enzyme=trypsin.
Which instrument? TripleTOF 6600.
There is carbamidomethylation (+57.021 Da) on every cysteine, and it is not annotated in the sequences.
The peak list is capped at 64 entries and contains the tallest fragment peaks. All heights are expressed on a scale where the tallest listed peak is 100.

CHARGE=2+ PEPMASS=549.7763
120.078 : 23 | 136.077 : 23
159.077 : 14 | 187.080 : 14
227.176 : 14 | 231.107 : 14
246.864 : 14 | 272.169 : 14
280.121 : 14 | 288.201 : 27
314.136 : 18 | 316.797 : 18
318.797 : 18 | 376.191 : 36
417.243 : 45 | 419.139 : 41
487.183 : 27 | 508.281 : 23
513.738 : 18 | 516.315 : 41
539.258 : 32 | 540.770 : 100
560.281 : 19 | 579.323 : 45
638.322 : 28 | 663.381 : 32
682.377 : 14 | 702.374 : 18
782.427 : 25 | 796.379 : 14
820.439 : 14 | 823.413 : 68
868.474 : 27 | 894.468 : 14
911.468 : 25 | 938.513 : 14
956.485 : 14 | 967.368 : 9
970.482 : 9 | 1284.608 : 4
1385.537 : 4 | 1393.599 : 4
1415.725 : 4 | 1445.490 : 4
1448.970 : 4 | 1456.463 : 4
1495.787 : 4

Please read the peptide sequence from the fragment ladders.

Since the precursor at m/z 549.7763 has charge 2+, its neutral mass is 1097.538 Da.

The y ions, taken from the C-terminus, build up from water plus a proton (19.018):
y2 288.201: +269.183 = a gap that may be L/I + R (this step gives no order)
y3 417.243: +129.042 = E
y4 516.315: +99.072 = V
y5 663.381: +147.066 = F
y6 823.413: +160.032 = C(+57.02)
y7 970.482: +147.069 = F
Taking the last y ion from MH+ leaves 128.06 = Q

That gives QFCFVE(269.183 Da); these steps do not settle the rest.

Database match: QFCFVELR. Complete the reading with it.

LR weighs 269.185, for the gap of 269.183.
Peptide mass: 1097.533 Da (calculated).

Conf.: 99%
Fragment assignments: 288.201 (y(2)); 417.243 (y(3)); 516.315 (y(4)); 663.381 (y(5)); 823.413 (y(6)); 970.482 (y(7)); 419.139 (b(3)-NH3); 540.770 (parent-H2O++); 120.078 (imm F)